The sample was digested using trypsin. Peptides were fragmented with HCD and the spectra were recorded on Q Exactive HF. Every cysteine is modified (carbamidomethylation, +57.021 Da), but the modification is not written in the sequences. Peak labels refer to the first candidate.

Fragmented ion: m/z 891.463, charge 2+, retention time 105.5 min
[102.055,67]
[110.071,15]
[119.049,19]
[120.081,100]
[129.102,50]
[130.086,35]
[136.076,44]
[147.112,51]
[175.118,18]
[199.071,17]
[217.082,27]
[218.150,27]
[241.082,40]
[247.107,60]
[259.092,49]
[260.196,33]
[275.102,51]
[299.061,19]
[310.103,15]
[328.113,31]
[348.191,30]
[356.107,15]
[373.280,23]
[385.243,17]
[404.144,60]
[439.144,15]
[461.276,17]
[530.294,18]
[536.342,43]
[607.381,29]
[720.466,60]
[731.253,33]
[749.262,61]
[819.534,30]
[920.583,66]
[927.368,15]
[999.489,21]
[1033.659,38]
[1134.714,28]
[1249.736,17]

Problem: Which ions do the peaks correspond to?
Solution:
  147.112 y1+ +K
  260.196 y2+ +L
  373.280 y3+ +L
  536.342 y4+ +Y
  607.381 y5+ +A
  720.466 y6+ +L
  819.534 y7+ +V
  920.583 y8+ +T
  1033.659 y9+ +L
  1134.714 y10+ +T
  1249.736 y11+ +D
  275.102 b2+ +[Gln->pyro-Glu]-QY
  404.144 b3+ +E
  749.262 b6+ +EDT
  129.102 y1-H2O+
  130.086 y1-NH3+
  731.253 b6-H2O+
  247.107 a2+
  199.071 int. DT-H2O
  217.082 int. DT
  241.082 int. EE-H2O
  259.092 int. EE
  348.191 int. LAY
  385.243 int. TVLA
  461.276 int. LAYL
  102.055 immonium E
  136.076 immonium Y

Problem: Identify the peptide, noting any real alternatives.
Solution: [Gln->pyro-Glu]-QYEEDTLTVLAYLLK (0.99)